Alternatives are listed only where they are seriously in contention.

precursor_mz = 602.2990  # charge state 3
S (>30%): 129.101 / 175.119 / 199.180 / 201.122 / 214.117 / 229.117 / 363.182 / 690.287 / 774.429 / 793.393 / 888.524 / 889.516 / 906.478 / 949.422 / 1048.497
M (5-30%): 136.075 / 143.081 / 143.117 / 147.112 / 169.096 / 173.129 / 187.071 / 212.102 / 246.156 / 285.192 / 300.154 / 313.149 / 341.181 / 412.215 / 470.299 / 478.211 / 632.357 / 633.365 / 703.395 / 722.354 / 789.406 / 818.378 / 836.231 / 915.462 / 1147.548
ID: VEVASATVVMKPDDGMR, 0.99
Modifications: none
Mass error: -5.9 ppm
Share of listed intensity explained: 42%
From protein: dTTP/UTP pyrophosphatase (NITMOv2_4283, A0A0K2GI87)
Location: 117-133
Protein's organism: Nitrospira moscoviensis
Precursor neutral mass: 1803.875 Da
Explained peaks: 175.119 y1, 201.122 a2, 229.117 b2, 300.154 internal EVA, 341.181 internal KPD, 363.182 y3, 478.211 y4, 690.287 y6, 818.378 y7, 949.422 y8, 1048.497 y9, 1147.548 y10

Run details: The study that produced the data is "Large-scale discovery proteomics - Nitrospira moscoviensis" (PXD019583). The sample material stems from Nitrospira moscoviensis. Experimental condition: run type: fraction series; strain: M-1; genome: NZ_CP011801.1; material: cells; medium: NOB mineral salts medium with nitrite; setting: membrane bioreactor, steady state; extract: soluble protein fraction, high pH reversed-phase fractionated; fraction: high pH fraction 4. Proteolysis: trypsin. Instrument of acquisition: Q Exactive.